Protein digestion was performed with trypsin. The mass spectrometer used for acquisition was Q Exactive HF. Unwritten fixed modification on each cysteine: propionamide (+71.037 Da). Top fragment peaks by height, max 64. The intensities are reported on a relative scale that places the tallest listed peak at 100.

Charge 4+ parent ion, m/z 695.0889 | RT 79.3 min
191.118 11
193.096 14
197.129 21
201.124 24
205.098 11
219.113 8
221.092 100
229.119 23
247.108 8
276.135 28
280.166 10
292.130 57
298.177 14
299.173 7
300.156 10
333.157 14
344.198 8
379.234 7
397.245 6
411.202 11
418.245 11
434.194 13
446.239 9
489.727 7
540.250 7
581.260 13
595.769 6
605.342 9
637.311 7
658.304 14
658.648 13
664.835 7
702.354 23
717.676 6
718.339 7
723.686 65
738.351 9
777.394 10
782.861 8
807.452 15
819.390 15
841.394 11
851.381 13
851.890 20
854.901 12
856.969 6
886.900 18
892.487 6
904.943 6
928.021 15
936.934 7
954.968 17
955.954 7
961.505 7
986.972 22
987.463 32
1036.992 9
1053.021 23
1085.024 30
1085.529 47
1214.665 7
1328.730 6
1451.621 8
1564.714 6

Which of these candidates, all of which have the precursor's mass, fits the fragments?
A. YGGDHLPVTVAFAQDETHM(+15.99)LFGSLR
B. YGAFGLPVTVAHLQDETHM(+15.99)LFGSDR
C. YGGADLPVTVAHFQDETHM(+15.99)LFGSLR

B - YGAFGLPVTVAHLQDETHM(+15.99)LFGSDR.

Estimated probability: 0.99
Peak identities:
mz,ion
221.092,b2
723.686,y19^3
292.130,b3
1085.529,y19^2 isotope
1085.024,y19^2
276.135,internal-GAF
201.124,internal-VT
1053.021,y19-CH4SO^2
986.972,y17^2
197.129,internal-PV
851.890,y14^2 isotope
886.900,y15^2
954.968,y17-CH4SO^2
819.390,y14-CH4SO^2
658.304,y17^3
193.096,a2
333.157,internal-GAFG
298.177,internal-PVT
851.381,y14^2
581.260,y5
434.194,y4
854.901,y15-CH4SO^2
841.394,y7
205.098,internal-FG
191.118,internal-AF-CO
777.394,y7-CH4SO
280.166,internal-PVT-H2O
605.342,internal-PVTVAH
1451.621,y12
219.113,internal-AF
782.861,y13^2
540.250,y9^2
489.727,y8^2
595.769,y10-H2O^2
397.245,internal-PVTV
1564.714,y13